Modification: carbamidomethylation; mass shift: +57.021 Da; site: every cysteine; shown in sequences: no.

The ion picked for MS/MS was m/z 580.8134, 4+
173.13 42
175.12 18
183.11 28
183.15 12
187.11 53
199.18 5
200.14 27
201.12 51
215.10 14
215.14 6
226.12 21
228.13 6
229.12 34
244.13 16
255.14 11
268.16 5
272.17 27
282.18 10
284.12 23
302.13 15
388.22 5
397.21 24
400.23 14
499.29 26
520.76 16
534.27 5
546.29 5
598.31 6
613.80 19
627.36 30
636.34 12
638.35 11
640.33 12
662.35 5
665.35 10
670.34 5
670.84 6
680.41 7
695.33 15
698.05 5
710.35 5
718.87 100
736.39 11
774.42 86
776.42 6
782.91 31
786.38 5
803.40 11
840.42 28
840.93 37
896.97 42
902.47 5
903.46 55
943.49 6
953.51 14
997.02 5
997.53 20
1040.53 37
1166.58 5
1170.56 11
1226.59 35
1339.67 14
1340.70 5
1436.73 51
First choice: LDVSILDKPLGEHEFQVQPR
Confidence in the match: near certain, 99%
Modified residues: none
Elemental formula: C104H166N28O32
Calculated mass: 2319.2223 Da
Explained intensity: 80%
Bond coverage: 18 of 19
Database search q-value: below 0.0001
From protein: B30.2/SPRY domain-containing protein (MEDL_60654, A0A8S3UXC0)
Protein positions: 240-259
Protein's organism: Mytilus edulis
Measured neutral mass: 2319.224 Da
Order not fixed by the main ion series: G11-E12
Interpreted peaks: 718.87 -> y12++, 774.42 -> y6, 903.46 -> y7, 187.11 -> int. VS, 1436.73 -> y12, 201.12 -> a2, 896.97 -> y15++, 1040.53 -> y8, 840.93 -> y14++ 13C, 1226.59 -> y10, 229.12 -> b2, 782.91 -> y13++, 627.36 -> y5, 840.42 -> y14++, 272.17 -> y2, 200.14 -> int. QV-CO, 499.29 -> y4, 397.21 -> b4-H2O, 284.12 -> int. DVS-H2O, 226.12 -> int. QP, 613.80 -> y10++, 175.12 -> y1, 520.76 -> y8++, 244.13 -> int. DK, 302.13 -> int. DVS, 215.10 -> int. DV, 400.23 -> y3, 953.51 -> y16++, 1339.67 -> y11, 736.39 -> y19+++, 255.14 -> y2-NH3, 598.31 -> y15+++, 228.13 -> int. QV, 670.84 -> y11++ 13C, 710.35 -> y12-NH3++, 670.34 -> y11++, 534.27 -> int. PLGEH, 997.02 -> y17++, 268.16 -> int. PLG, 902.47 -> b16-H2O++, 698.05 -> y18+++

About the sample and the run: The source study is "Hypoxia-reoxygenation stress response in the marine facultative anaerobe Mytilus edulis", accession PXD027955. Sampled organism(s): Mytilus edulis. Digestive gland mitochondria; Pro-Q Diamond phosphoprotein enrichment; short SDS-PAGE, in-gel reduction, alkylation, trypsin digestion, StageTip cleanup; nano-LC reversed phase ESI-MS/MS on Q Exactive Plus, label-free. Digest: trypsin.